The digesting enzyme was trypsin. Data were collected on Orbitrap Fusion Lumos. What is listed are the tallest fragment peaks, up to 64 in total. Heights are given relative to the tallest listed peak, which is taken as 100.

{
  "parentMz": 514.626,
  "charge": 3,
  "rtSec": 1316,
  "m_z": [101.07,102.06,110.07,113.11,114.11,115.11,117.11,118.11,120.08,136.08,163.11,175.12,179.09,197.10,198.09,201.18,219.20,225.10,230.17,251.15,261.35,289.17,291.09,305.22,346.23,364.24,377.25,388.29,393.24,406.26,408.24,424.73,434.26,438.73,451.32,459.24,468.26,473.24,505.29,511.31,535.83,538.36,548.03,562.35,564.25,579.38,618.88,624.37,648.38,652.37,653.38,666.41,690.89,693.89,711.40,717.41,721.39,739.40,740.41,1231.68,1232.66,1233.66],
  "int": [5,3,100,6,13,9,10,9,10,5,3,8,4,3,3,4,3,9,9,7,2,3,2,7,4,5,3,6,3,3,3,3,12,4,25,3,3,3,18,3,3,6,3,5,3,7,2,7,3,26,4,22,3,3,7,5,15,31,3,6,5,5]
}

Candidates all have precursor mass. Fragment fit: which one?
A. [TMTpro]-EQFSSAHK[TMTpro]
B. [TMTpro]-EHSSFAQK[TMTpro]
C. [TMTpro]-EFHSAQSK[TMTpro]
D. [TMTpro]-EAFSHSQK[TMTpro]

[TMTpro]-EAFSHSQK[TMTpro], choice D. Matches among the b and y ions: 2 for A, 3 for B, 5 for C and 8 for D.

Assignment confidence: 99%
Peak labels:
| m/z | ion |
|---|---|
| 451.32 | y1+ |
| 579.38 | y2+ |
| 666.41 | y3+ |
| 434.26 | b1+ |
| 505.29 | b2+ |
| 652.37 | b3+ |
| 739.40 | b4+ |
| 438.73 | b5++ |
| 562.35 | y2-NH3+ |
| 393.24 | y4-H2O++ |
| 721.39 | b4-H2O+ |
| 473.24 | b6-H2O++ |
| 624.37 | a3+ |
| 711.40 | a4+ |
| 197.10 | int. SH-CO |
| 225.10 | int. SH |
| 101.07 | Imm-Q |
| 102.06 | Imm-E |
| 110.07 | Imm-H |
| 120.08 | Imm-F |
| 305.22 | cleaved tag |